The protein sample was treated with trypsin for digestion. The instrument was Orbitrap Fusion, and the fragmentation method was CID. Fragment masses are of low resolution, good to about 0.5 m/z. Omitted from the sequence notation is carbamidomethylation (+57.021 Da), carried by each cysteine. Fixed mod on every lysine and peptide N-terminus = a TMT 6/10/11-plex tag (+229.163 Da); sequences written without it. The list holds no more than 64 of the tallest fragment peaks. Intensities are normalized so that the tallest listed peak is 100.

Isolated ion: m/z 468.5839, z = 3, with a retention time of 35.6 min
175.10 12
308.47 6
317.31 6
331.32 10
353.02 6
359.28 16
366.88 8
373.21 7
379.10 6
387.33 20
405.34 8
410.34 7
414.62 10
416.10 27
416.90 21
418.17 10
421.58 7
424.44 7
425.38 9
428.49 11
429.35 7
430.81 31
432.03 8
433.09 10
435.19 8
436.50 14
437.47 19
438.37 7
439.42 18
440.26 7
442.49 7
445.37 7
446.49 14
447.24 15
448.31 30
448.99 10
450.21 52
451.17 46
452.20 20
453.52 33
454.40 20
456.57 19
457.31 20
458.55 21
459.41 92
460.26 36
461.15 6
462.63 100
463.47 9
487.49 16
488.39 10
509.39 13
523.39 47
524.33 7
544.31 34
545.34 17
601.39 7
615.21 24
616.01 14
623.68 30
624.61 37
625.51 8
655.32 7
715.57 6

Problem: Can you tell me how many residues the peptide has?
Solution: Peptide length = 12 residues.

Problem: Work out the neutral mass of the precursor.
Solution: That works out to 1402.730 Da: (m/z − 1.00728) × 3.

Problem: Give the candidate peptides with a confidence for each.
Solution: {"RGMSAQGGAPSR": 0.98}

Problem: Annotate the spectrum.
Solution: y1 175.10, b4^2+ 331.32, y3 359.28, b5^2+ 366.88, y9^2+ 416.10, b2-H2O 425.38, b6^2+ 430.81, b7^2+ 459.41, precursor-H2O^3+ 462.63, b9^2+ 523.39, y6 544.31, y6 isotope 545.34, b11^2+ 615.21, y7-NH3 655.32

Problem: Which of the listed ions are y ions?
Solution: y1, y3, y6 and y9.

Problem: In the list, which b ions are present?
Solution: b4, b5, b6, b7, b9 and b11.

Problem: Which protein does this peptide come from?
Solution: Neuron navigator 3 (NAV3, Q8IVL0), residues 991 to 1002.